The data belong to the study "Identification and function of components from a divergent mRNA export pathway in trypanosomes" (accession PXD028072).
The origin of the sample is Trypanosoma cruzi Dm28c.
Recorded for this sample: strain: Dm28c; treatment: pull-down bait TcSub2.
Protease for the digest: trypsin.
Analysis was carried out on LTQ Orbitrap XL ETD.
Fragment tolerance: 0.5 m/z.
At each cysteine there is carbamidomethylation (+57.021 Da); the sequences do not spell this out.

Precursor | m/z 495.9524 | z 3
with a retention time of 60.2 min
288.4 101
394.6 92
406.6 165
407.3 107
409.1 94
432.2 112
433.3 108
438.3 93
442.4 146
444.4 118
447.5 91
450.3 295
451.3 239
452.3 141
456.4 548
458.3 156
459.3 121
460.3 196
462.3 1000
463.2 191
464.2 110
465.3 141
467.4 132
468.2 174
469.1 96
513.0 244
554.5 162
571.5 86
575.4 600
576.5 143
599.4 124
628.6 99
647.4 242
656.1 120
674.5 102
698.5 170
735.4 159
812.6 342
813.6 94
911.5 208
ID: KLDELVNVLWTR
Confidence: 99%
Formula: C68H112N18O19; Theoretical neutral mass: 1484.8351 Da; Precursor mass error: +0.2 ppm; Intensity explained: 61%; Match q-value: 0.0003; Measured neutral mass: 1484.835 Da
What each peak is: 462.3 (y3), 575.4 (y4), 456.4 (b8++), 812.6 (b7), 513.0 (b9++), 647.4 (b11-H2O++), 911.5 (b8), 463.2 (y3 isotope), 468.2 (b4-H2O), 698.5 (b6), 458.3 (a4), 576.5 (y4 isotope), 599.4 (b5), 444.4 (y7++), 674.5 (y5), 288.4 (y4++), 813.6 (b7 isotope), 447.5 (b8-H2O++)